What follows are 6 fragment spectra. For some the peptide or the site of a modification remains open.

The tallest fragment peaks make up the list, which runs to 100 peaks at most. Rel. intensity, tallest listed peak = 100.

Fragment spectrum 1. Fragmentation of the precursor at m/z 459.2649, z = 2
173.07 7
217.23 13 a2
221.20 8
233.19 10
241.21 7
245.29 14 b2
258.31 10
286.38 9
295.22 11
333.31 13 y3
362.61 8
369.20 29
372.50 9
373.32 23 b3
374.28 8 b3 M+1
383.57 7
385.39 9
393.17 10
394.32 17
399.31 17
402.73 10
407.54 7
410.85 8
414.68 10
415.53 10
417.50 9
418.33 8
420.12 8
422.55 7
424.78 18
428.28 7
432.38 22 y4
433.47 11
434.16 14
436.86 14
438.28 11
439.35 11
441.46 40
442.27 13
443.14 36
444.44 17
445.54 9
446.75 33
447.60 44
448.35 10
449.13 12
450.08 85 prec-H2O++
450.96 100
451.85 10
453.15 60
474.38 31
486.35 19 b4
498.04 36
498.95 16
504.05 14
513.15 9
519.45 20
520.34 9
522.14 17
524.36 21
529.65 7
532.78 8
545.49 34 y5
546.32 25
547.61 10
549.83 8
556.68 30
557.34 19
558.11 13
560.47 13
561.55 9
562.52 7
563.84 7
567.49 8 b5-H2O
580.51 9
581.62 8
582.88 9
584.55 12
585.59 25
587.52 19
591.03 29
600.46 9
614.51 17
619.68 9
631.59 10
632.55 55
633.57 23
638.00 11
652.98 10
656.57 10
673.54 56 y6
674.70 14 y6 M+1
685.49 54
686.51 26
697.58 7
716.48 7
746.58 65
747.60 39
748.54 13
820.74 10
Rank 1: PFQLVTGR, 45%; alternatively WVIVSSAR, 10%
More than one peptide fits the precursor and some of the fragments.

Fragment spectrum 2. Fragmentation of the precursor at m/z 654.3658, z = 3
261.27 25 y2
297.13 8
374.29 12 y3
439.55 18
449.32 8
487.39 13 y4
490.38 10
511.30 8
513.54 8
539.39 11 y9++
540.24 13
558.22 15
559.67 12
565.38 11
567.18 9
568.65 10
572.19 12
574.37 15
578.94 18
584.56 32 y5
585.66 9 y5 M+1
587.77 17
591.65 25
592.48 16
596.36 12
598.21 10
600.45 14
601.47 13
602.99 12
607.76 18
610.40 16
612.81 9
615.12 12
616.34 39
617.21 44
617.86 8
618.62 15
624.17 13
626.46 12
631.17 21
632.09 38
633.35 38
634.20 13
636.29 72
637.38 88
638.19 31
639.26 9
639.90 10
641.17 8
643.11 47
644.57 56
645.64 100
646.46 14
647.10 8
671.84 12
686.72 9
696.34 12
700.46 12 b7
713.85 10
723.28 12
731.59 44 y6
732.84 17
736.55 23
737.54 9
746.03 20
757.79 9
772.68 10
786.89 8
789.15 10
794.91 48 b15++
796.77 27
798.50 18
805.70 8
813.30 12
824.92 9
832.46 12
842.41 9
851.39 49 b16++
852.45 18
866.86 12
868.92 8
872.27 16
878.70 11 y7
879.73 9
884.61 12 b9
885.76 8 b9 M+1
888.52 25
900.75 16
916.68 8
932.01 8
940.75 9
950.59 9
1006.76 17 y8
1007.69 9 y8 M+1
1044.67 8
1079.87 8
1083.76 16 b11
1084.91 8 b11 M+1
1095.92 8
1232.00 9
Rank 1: VSLATVEALAQM(+15.99)FPLINK, 65%

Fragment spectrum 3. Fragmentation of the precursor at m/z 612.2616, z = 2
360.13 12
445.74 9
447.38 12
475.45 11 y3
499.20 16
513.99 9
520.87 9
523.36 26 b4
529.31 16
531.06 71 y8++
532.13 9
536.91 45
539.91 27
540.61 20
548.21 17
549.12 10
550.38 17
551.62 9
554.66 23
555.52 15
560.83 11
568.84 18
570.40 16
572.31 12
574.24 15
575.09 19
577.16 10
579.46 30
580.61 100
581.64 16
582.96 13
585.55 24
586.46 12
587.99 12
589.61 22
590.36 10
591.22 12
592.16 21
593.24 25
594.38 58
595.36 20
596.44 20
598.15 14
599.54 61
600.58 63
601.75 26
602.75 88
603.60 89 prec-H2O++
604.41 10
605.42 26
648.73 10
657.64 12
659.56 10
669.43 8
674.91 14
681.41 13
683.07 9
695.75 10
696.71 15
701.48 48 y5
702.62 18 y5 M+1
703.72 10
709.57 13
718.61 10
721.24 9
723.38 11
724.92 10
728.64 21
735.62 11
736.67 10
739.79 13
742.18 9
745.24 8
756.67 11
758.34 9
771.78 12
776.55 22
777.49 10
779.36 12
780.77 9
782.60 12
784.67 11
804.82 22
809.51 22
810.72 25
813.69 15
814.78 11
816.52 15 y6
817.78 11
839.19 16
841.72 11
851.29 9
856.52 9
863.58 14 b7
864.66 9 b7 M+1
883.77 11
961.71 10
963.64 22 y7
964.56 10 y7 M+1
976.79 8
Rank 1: YPM(+15.99)DPENWR, 85%
Elemental formula: C54H74N14O17S | Matched intensity: 17% | Order not fixed by the main ion series: P5-E6, W8-R9

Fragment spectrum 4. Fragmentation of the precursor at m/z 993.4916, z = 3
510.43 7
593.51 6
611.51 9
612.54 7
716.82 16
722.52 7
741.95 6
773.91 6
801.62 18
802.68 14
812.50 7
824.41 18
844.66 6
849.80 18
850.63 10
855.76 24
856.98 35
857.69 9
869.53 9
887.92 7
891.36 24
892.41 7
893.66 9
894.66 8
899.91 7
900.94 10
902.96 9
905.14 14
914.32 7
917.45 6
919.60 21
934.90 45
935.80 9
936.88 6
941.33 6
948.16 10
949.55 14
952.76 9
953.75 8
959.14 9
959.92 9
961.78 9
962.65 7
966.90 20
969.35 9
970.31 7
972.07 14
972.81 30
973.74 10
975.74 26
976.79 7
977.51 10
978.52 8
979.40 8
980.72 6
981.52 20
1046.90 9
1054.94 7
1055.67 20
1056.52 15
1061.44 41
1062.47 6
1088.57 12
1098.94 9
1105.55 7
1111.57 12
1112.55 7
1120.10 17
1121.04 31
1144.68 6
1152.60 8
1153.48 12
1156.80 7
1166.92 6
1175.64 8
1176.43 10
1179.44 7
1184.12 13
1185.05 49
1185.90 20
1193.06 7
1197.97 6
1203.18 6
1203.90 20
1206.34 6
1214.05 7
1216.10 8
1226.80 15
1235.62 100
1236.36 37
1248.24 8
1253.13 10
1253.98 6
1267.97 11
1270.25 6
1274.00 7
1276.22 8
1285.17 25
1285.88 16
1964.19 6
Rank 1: unidentified

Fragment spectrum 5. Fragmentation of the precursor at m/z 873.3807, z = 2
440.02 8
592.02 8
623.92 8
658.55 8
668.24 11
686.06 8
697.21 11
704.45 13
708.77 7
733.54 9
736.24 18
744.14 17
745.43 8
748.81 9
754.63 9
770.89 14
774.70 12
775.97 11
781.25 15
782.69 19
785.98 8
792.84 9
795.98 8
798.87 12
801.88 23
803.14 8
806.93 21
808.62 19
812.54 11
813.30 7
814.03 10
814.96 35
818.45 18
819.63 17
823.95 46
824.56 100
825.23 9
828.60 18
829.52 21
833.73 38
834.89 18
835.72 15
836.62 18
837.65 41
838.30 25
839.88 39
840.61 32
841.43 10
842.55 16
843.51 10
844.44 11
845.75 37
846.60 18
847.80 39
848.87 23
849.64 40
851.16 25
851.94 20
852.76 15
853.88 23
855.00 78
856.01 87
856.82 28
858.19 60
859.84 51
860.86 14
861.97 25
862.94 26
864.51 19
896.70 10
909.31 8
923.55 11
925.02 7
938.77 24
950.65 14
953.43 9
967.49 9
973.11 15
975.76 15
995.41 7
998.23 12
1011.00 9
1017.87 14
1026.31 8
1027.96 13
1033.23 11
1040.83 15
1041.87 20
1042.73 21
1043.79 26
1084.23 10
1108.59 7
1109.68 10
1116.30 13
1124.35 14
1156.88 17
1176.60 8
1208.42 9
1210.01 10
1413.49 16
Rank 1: unknown

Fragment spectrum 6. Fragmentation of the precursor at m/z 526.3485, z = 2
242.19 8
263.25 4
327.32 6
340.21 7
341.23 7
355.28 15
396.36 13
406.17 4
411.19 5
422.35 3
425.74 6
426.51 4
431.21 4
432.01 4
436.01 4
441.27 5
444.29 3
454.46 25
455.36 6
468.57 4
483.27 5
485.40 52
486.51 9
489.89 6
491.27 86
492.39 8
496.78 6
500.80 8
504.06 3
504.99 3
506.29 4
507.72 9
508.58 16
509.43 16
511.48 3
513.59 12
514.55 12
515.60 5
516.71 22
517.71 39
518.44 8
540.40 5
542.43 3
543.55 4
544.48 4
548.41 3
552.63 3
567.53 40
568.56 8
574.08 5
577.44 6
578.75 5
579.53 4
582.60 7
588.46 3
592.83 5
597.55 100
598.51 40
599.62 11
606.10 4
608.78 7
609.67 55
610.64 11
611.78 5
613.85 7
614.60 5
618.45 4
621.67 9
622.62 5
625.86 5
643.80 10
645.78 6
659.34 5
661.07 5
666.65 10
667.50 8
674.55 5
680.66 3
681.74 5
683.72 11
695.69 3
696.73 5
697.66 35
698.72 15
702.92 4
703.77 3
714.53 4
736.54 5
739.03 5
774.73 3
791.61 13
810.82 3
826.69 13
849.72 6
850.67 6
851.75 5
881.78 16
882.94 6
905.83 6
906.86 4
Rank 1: unassigned

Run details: The specimen is from Selaginella moellendorffii. Recorded for this sample: run type: fraction series; material: green tissue; extract: native protein extract, size exclusion chromatography; fraction: SEC fraction 06. The protein sample was treated with trypsin for digestion. Measurements were performed with Orbitrap Fusion Lumos as the instrument. Expect fragment mass errors of up to 0.5 m/z.